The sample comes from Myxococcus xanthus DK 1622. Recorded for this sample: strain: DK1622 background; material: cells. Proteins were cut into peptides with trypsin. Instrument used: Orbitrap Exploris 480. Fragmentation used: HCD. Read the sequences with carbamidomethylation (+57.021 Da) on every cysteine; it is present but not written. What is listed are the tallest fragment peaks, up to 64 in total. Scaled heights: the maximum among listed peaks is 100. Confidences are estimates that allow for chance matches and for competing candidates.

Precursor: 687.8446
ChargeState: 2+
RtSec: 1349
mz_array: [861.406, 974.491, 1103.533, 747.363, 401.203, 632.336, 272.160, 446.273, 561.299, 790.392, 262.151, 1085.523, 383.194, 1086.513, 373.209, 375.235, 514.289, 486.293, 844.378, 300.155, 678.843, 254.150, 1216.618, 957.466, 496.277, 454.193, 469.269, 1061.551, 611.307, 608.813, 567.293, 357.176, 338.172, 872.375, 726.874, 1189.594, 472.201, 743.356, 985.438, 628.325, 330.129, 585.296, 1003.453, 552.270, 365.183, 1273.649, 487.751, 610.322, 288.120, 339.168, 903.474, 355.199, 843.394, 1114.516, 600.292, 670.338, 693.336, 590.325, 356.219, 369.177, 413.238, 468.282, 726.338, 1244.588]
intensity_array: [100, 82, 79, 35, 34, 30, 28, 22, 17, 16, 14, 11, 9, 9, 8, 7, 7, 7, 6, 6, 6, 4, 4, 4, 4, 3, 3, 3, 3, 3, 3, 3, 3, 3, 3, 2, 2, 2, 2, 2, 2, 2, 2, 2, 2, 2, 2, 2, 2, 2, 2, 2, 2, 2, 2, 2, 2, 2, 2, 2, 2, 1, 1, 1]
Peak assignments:
* 861.406 = y8
* 974.491 = y9
* 1103.533 = y10
* 747.363 = y7
* 401.203 = b4
* 632.336 = y6
* 272.160 = b3
* 446.273 = y4
* 561.299 = y5
* 262.151 = y2
* 1085.523 = y10-H2O
* 383.194 = b4-H2O
* 1086.513 = y10-NH3
* 373.209 = a4
* 375.235 = y3
* 514.289 = b5
* 486.293 = a5
* 844.378 = y8-NH3
* 300.155 = internal-GIE
* 678.843 = prec-H2O++
* 254.150 = b3-H2O
* 1216.618 = y11
* 957.466 = y9-NH3
* 496.277 = b5-H2O
* 611.307 = b6-NH3
* 608.813 = y11++
* 357.176 = internal-ELN
* 472.201 = internal-ELND
* 743.356 = b7
* 628.325 = b6
* 552.270 = y10++
* 365.183 = y7-H2O++
* 1273.649 = y12
* 487.751 = y9++
* 610.322 = b6-H2O
* 339.168 = internal-ELN-H2O
* 843.394 = y8-H2O
* 356.219 = internal-IEL
* 413.238 = internal-GIEL
Putative peptide: TGIELNDADALSR [99%]
Modified residues: none; Explained intensity: 89%; Order not fixed by the main ion series: S12-R13